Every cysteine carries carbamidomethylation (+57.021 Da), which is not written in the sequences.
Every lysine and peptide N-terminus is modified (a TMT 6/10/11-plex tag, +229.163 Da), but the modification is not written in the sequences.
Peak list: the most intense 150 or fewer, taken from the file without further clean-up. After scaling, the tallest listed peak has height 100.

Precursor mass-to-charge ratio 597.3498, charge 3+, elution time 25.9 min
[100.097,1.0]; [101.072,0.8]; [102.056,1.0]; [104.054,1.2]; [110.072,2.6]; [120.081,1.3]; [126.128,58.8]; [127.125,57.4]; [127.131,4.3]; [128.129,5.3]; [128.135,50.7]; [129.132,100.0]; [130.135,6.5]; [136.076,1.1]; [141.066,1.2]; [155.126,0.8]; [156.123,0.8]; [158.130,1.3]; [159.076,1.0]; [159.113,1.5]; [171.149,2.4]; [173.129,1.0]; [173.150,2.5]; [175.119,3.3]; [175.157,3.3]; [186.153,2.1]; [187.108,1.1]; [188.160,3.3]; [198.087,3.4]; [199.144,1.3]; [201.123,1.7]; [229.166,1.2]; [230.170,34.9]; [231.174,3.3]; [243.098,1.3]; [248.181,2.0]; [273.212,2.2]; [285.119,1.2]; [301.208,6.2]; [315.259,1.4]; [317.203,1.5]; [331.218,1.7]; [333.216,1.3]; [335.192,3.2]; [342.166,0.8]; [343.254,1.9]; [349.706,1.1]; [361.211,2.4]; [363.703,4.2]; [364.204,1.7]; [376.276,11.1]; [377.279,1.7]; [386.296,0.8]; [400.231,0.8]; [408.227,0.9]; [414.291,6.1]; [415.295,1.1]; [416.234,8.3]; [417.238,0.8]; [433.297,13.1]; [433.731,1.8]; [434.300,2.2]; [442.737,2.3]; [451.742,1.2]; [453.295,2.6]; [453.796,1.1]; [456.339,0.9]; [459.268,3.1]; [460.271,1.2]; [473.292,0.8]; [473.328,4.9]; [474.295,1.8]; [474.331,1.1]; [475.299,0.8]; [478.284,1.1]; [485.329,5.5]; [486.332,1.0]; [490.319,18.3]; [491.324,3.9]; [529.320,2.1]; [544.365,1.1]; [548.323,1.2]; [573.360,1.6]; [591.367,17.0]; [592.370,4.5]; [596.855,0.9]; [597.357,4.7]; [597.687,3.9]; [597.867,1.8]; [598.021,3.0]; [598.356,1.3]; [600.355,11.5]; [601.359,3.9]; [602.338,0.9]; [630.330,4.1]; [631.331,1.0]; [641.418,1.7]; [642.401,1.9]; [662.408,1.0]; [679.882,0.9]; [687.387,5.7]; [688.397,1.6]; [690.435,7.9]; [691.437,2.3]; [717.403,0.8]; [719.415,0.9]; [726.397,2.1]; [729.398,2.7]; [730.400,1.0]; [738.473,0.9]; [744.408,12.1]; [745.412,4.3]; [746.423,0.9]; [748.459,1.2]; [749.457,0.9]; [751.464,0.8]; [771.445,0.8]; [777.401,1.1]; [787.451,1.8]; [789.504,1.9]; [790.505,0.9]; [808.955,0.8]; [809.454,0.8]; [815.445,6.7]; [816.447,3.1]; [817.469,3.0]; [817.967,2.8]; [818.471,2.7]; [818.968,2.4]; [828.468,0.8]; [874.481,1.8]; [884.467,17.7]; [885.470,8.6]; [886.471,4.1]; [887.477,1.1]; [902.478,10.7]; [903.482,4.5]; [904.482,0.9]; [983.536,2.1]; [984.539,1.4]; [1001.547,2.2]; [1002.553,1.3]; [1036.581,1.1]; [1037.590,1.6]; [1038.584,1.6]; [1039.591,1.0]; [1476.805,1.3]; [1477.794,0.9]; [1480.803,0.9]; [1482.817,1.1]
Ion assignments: 126.13 (reporter ion), 127.13 (reporter ion), 127.13 (reporter ion), 128.13 (reporter ion), 128.14 (reporter ion), 129.13 (reporter ion), 130.14 (reporter ion), 141.07 (int(AS-H2O)), 159.08 (int(AS)), 159.11 (int(SV-CO)), 171.15 (int(VV-CO)), 173.13 (int(VT-CO)), 187.11 (int(SV)), 199.14 (int(VV)), 201.12 (int(VT)), 230.17 (tag ion), 231.17 (tag ion isotope), 273.21 (a1), 301.21 (b1), 376.28 (y1), 377.28 (y1 isotope), 386.30 (a2), 414.29 (b2), 415.30 (b2 isotope), 433.30 (y2), 434.30 (y2 isotope), 473.29 (y3-NH3), 485.33 (b3), 486.33 (b3 isotope), 490.32 (y3), 491.32 (y3 isotope), 573.36 (y4-H2O), 591.37 (y4), 592.37 (y4 isotope), 597.36 (parent+++), 597.69 (parent+++ isotope), 598.02 (parent+++ 2nd isotope), 598.36 (parent+++ 3rd isotope), 600.36 (b4), 601.36 (b4 isotope), 679.88 (y13-H2O++), 687.39 (b5), 688.40 (b5 isotope), 690.44 (y5), 691.44 (y5 isotope), 726.40 (b6-H2O), 744.41 (b6), 745.41 (b6 isotope), 787.45 (a7), 789.50 (y6), 790.51 (y6 isotope), 815.45 (b7), 816.45 (b7 isotope), 874.48 (a8), 884.47 (b8-H2O), 885.47 (b8-H2O isotope), 886.47 (b8-H2O 2nd isotope), 887.48 (b8-H2O 3rd isotope), 902.48 (b8), 903.48 (b8 isotope), 904.48 (b8 2nd isotope), 983.54 (b9-H2O), 984.54 (b9-H2O isotope), 1001.55 (b9), 1002.55 (b9 isotope)
Candidate: AIADSGASVVVTGGK
Estimated probability: 99%
Modifications: only the fixed ones
Formula: C72[13C]8H138N18[15N]2O25
Error: -4.2 ppm

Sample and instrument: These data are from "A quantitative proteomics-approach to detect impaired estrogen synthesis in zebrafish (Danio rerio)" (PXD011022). Sampled organism(s): Danio rerio. Sample details: material: testis; time: 21 days exposure. The protease used was trypsin. Instrument for these spectra: Q Exactive.